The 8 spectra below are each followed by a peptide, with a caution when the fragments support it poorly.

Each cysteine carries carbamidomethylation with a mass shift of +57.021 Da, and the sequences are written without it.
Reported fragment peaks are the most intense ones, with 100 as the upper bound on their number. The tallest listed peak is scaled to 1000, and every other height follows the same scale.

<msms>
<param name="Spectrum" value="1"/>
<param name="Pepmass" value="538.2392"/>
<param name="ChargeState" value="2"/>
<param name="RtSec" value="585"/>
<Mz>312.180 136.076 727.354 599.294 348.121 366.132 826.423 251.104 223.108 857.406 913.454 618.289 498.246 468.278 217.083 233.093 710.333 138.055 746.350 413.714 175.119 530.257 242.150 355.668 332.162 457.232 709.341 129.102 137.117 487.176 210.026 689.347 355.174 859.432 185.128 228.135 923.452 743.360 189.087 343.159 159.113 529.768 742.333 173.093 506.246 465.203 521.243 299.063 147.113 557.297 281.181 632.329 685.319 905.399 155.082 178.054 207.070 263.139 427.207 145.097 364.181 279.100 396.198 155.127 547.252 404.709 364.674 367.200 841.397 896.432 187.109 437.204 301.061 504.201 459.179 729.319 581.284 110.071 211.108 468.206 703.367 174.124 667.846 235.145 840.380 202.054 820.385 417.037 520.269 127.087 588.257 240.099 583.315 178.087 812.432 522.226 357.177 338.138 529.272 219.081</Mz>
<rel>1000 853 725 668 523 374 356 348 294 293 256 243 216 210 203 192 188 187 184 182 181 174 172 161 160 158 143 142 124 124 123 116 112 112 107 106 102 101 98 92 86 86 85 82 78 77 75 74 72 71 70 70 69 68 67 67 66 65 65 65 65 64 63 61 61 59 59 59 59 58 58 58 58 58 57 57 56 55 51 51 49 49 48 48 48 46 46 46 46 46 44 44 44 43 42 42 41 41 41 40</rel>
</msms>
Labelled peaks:
155.082 b2-64
185.128 y1
219.081 b2
242.150 y2
357.177 y3
506.246 prec-64^2+
557.297 y5
743.360 y7
840.380 y8-17
857.406 y8
Proposed peptide: AM[Oxidation]NGESLDGR[Label:13C(6)15N(4)] (75%) or another sequence or form (25%)

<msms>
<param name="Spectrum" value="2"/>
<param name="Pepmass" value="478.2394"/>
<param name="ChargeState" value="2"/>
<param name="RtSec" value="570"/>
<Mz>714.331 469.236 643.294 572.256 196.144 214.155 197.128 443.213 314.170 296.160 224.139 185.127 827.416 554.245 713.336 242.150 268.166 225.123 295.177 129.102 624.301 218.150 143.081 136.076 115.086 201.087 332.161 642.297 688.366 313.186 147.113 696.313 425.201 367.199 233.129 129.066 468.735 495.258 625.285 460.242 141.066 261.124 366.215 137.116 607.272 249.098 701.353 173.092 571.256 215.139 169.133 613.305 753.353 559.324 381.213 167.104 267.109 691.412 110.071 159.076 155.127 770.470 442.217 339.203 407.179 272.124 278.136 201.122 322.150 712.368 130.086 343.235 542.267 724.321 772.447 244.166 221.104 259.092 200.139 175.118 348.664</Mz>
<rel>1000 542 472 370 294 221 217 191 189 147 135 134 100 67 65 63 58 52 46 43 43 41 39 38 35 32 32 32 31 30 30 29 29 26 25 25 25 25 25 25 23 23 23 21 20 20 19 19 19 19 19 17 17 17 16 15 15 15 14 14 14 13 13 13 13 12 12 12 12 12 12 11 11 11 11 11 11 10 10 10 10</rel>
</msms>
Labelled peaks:
115.086 int AA-28
143.081 int AA
173.092 int AE-28
185.127 y1
201.087 int AE
214.155 a2
224.139 b2-18
225.123 b2-17
242.150 b2
259.092 int EE
272.124 int AAE
295.177 b3-18
296.160 b3-17
313.186 b3
314.170 y2
322.150 y5^2+
348.664 y6-18^2+
366.215 b4-18
367.199 b4-17
425.201 y3-18
443.213 y3
469.236 prec-18^2+
495.258 b5-18
554.245 y4-18
572.256 y4
624.301 b6-18
625.285 b6-17
643.294 y5
696.313 y6-18
714.331 y6
827.416 y7
Proposed peptide: QLAAEEER[Label:13C(6)15N(4)] (99%)
Mods: a heavy SILAC label on R8 | Formula: C32[13C]6H64N8[15N]4O16 | Theoretical neutral mass: 954.4646 Da | Backbone bonds with an ion: 7 of 7 | Source protein: Plectin (PLEC, Q15149)

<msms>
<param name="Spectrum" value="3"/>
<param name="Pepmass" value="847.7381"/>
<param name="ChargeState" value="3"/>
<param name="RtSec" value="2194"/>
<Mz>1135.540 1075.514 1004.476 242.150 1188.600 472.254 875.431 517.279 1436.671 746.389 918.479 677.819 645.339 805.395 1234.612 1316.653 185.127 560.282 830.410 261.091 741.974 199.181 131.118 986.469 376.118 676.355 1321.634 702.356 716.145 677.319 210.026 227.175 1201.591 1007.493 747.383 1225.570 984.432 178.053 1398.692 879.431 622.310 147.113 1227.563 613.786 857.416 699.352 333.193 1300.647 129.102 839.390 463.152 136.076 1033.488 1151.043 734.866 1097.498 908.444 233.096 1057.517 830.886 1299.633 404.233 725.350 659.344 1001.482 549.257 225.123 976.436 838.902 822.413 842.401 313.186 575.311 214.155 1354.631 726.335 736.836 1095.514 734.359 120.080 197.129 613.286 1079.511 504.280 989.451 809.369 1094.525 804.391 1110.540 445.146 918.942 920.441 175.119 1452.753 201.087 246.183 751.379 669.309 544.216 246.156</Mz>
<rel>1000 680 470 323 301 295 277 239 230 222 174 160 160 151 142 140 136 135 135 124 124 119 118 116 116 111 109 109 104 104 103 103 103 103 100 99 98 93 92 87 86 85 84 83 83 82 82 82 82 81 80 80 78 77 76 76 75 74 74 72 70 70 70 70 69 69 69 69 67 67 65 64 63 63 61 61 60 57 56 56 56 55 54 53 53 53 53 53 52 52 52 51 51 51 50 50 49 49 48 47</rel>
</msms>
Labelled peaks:
120.080 imm F
185.127 y1
214.155 a2
225.123 b2-17
242.150 b2
313.186 y2
517.279 y4
549.257 b9^2+
613.286 b10^2+
613.786 b10^2+ isotope
645.339 y5
677.319 b11^2+
677.819 b11^2+ isotope
725.350 b12-17^2+
734.359 b6-17
746.389 y6
751.379 b6
857.416 y7-18
875.431 y7
879.431 b7
986.469 y8-18
1004.476 y8
1057.517 y9-18
1075.514 y9
1079.511 b9-18
1097.498 b9
1188.600 y10
1225.570 b10
1299.633 y11-17
1300.647 y11-17 isotope
1316.653 y11
Proposed peptide: LQEDK[Label:13C(6)15N(2)]EQM[Oxidation]AQQLAEETQGFQR[Label:13C(6)15N(4)] (99%)
Mods: a heavy SILAC label on K5, oxidation on M8 and a heavy SILAC label on R21 | Formula: C92[13C]12H167N25[15N]6O40S | Theoretical neutral mass: 2540.1932 Da | Backbone bonds with an ion: 14 of 20 | Source protein: Plectin (PLEC, Q15149)

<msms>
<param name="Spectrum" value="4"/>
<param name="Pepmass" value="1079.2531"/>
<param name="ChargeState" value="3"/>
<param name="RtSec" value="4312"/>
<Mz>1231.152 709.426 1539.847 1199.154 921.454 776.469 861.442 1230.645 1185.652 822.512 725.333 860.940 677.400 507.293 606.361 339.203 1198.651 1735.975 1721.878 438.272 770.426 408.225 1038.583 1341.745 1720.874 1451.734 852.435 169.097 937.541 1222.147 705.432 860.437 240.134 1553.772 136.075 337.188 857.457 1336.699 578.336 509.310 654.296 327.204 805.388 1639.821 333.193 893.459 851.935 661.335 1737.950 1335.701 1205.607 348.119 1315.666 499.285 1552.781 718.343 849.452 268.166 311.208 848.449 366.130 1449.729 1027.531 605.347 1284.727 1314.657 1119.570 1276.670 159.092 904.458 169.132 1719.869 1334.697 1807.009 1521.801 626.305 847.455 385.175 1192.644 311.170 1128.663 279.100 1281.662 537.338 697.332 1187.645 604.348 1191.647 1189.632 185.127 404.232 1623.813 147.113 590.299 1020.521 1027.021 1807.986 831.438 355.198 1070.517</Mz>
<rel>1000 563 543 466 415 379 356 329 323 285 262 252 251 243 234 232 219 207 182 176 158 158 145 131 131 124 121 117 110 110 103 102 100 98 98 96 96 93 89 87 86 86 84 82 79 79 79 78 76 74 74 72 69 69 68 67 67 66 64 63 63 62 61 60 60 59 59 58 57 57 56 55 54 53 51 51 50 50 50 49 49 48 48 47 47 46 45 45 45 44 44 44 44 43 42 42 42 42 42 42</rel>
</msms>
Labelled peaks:
185.127 y1
240.134 int APA
268.166 b3
311.170 int APAA
311.208 a4
337.188 int APAP
339.203 b4
355.198 int VPTG
408.225 int PAPAA
438.272 int PAAVV
499.285 y4
507.293 b6
578.336 b7
677.400 b8
709.426 y6
770.426 y14^2+
776.469 b9
822.512 y7
937.541 y8
1038.583 y9
1185.652 y10
1198.651 y24-64^2+
1199.154 y24-64^2+ isotope
1222.147 y24-17^2+
1230.645 y24^2+
1284.727 y11
1341.745 y12
1539.847 y14
1735.975 y16
1807.009 y17
Proposed peptide: VAPAPAAVVPPTGPGM[Oxidation]APVPTGVFTDIPISNIR[Label:13C(6)15N(4)] (70%) or VAPAPAAVVPPTGP[Oxidation]GMAPVPTGVFTDIPISNIR[Label:13C(6)15N(4)] (25%)
Too few site-determining ions to place the modification firmly.
Source protein: Dihydrolipoyllysine-residue acetyltransferase component of pyruvate dehydrogenase complex, mitochondrial (DLAT, P10515)

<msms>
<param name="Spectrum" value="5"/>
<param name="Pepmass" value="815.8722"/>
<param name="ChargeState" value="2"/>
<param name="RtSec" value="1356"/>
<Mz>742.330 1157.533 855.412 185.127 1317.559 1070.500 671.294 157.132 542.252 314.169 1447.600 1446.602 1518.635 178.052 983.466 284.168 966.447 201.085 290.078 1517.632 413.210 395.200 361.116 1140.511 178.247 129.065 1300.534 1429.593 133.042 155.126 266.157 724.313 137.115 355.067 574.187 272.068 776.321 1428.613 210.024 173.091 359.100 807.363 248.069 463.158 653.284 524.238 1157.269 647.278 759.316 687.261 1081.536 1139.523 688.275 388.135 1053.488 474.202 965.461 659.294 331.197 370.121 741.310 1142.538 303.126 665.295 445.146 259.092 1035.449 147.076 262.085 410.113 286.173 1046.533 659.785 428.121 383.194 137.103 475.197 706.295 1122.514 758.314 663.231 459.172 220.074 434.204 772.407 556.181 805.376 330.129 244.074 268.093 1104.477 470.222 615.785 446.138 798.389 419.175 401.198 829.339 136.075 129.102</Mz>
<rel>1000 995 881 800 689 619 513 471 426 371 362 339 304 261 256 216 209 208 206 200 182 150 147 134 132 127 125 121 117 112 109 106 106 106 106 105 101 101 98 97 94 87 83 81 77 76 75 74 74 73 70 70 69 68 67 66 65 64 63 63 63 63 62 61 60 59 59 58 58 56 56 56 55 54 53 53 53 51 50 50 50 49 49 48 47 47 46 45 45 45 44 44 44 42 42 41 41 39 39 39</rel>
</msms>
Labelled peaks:
133.042 imm C(cam)
137.115 y1-18
155.126 y1
157.132 a2
173.091 int AE-28
185.127 b2
201.085 int AE
220.074 int CS-28
248.069 int CS
259.092 int EE
262.085 int EC-28
266.157 y2-18
272.068 int EC-18
284.168 y2
286.173 a3
290.078 int EC
303.126 int SSQ
314.169 b3
330.129 int AEE
361.116 int AEC
370.121 int EEE-18
388.135 int EEE
395.200 y3-18
413.210 y3
459.172 int AEEE
463.158 int CSSQ
474.202 b4
524.238 y4-18
542.252 y4
653.284 y5-18
671.294 y5
724.313 y6-18
742.330 y6
758.314 b7-18
759.316 y13^2+
776.321 b7
855.412 y7
965.461 y8-18
966.447 y8-17
983.466 y8
1070.500 y9
1139.523 y10-18
1140.511 y10-17
1157.533 y10
1300.534 y11-17
1317.559 y11
1429.593 y12-17
1446.602 y12
1447.600 y12 isotope
1517.632 y13
1518.635 y13 isotope
Proposed peptide: IAECSSQLAEEEEK[Label:13C(6)15N(2)] (99%)
Mods: a heavy SILAC label on K14 | Formula: C59[13C]6H107N15[15N]2O29S | Theoretical neutral mass: 1629.7283 Da | Backbone bonds with an ion: 13 of 13 | Source protein: Myosin-10 (MYH10, P35580)

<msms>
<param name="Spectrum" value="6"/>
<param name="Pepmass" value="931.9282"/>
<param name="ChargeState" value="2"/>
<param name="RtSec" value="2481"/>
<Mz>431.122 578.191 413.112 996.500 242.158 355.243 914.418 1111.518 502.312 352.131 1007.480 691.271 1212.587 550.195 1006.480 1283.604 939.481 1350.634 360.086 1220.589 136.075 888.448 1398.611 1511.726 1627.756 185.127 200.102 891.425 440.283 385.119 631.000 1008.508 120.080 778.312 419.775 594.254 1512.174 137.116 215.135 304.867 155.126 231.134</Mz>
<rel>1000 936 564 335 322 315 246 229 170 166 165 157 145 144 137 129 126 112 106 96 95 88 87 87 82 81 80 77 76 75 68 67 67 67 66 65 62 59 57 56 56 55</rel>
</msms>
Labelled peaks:
120.080 imm F
185.127 y1
352.131 b3
440.283 y4
939.481 y9
996.500 y10
1111.518 y11
1212.587 y12
1283.604 y13
1398.611 y14
1511.726 y15
Proposed peptide: FGM[Oxidation]LDATDGPGTEDAALR[Label:13C(6)15N(4)] (99%)
Mods: oxidation on M3 and a heavy SILAC label on R18 | Formula: C71[13C]6H121N17[15N]4O30S | Theoretical neutral mass: 1861.8392 Da | Backbone bonds with an ion: 9 of 17 | Source protein: Myosin phosphatase Rho-interacting protein (MPRIP, Q6WCQ1)

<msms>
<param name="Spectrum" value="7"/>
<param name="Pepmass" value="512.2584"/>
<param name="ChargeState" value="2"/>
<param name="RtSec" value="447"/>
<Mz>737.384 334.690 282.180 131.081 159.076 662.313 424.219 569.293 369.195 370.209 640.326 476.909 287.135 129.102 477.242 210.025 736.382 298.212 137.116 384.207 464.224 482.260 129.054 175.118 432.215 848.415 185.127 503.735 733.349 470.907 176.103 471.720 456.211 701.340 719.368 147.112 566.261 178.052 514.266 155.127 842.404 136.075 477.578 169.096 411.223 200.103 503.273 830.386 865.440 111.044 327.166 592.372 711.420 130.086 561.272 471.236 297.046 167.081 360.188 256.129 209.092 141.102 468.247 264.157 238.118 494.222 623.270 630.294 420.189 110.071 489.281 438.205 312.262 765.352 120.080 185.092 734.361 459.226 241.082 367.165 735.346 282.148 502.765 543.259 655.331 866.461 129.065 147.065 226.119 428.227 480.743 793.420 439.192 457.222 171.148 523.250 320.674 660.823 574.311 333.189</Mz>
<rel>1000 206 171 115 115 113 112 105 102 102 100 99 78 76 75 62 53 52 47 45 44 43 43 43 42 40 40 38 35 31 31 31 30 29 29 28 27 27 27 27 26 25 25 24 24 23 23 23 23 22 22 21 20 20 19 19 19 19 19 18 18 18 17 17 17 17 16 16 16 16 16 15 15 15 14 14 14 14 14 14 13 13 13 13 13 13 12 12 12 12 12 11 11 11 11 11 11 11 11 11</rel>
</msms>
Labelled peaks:
131.081 a2
141.102 int PA-28
159.076 b2
169.096 int PA
185.127 y1
200.103 int AQ
226.119 int QP
238.118 int PAS-18
256.129 int PAS
282.180 y2
287.135 b3
327.166 int PASA
360.188 y7-18^2+
367.165 b4-17
369.195 y7^2+
411.223 y3
424.219 y8-18^2+
456.211 int PASAE
482.260 y4
569.293 y5
640.326 y6
719.368 y7-18
737.384 y7
848.415 y8-17
865.440 y8
Proposed peptide: SAQPASAEPR[Label:13C(6)15N(4)] (99%)
Mods: a heavy SILAC label on R10 | Formula: C35[13C]6H68N10[15N]4O16 | Theoretical neutral mass: 1022.5020 Da | Backbone bonds with an ion: 8 of 9 | Source protein: Talin-1 (TLN1, Q9Y490)

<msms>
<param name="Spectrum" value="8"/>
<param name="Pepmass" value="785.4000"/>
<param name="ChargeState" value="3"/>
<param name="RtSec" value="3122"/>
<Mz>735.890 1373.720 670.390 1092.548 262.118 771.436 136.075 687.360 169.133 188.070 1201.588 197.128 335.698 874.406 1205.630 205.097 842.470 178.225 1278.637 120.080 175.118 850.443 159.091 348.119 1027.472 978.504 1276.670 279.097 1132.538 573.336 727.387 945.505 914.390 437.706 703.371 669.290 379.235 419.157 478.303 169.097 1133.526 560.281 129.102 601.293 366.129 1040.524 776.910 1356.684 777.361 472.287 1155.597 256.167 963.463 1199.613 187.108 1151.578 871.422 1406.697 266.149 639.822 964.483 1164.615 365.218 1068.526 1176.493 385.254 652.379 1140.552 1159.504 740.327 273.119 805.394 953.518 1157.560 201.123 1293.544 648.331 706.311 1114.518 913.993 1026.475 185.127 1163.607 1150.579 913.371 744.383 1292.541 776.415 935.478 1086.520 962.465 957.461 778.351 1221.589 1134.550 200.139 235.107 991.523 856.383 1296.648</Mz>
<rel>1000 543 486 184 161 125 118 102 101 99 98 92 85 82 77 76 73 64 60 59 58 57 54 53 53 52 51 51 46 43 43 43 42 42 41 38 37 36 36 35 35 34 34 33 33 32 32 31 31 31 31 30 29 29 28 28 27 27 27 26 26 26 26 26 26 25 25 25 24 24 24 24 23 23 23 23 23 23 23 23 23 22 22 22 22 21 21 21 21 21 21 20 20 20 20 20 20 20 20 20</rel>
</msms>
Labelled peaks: none
Proposed peptide: unknown

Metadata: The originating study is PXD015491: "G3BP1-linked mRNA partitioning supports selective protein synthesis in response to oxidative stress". This sample is of Homo sapiens origin. Conditions of this sample: strain: PC-3; material: cells; extract: streptavidin pull-down of APEX-biotinylated proteins; silac mix: light empty-vector APEX control and heavy APEX-G3BP1. Digestion: trypsin. Instrument used: Orbitrap Fusion Lumos. Fragmentation used: HCD.